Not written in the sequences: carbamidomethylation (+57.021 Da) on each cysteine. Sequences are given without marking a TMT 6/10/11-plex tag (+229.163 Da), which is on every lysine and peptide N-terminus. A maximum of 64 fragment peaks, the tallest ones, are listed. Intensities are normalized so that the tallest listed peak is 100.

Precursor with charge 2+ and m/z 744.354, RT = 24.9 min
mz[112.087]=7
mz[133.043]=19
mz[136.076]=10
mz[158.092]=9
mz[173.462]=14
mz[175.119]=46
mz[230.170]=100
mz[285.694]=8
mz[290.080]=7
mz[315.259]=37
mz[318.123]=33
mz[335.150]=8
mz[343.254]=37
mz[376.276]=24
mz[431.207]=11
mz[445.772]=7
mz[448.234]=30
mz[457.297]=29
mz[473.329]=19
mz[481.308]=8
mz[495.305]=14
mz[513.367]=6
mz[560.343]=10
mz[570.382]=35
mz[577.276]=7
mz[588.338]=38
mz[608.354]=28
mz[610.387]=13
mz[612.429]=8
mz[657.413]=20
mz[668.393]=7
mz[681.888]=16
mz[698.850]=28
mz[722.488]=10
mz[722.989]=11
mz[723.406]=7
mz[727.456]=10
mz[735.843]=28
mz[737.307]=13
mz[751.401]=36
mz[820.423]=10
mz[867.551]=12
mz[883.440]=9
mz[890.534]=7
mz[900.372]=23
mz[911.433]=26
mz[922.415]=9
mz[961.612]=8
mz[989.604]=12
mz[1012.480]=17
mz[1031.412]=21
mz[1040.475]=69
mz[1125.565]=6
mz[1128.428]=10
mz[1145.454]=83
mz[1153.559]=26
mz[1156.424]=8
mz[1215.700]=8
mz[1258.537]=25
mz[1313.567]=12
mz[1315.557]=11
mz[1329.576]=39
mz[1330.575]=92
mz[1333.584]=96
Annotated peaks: 175.12 y1 +R | 335.15 y2 +C | 448.23 y3 +L | 577.28 y4 +E | 737.31 y5 +C | 900.37 y6 +Y | 1031.41 y7 +M | 1145.45 y8 +N | 343.25 b1 +I | 457.30 b2 +N | 588.34 b3 +M | 751.40 b4 +Y | 911.43 b5 +C | 1040.48 b6 +E | 1153.56 b7 +L | 158.09 y1-NH3 | 318.12 y2-NH3 | 431.21 y3-NH3 | 1128.43 y8-NH3 | 315.26 a1 | 560.34 a3 | 723.41 a4 | 883.44 a5 | 1012.48 a6 | 1125.57 a7 | 735.84 precursor-NH3^2+ | 290.08 int. CE | 112.09 imm. R-NH3 | 133.04 imm. C(cam) | 136.08 imm. Y | 230.17 whole tag
Plausible peptides:
#1 INMYCELCR 99%
Modified residues: only the fixed ones
Protein match: E3 ubiquitin-protein ligase TRIM36 (TRIM36, Q9NQ86)
Taxon: Homo sapiens
Observed mass: 1486.693 Da

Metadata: Sample: Homo sapiens. Conditions of this sample: material: sperm from semen; clinical group: normal. Enzyme used for proteolysis: trypsin. Mass spectrometer: Orbitrap Fusion. Fragmentation method: HCD.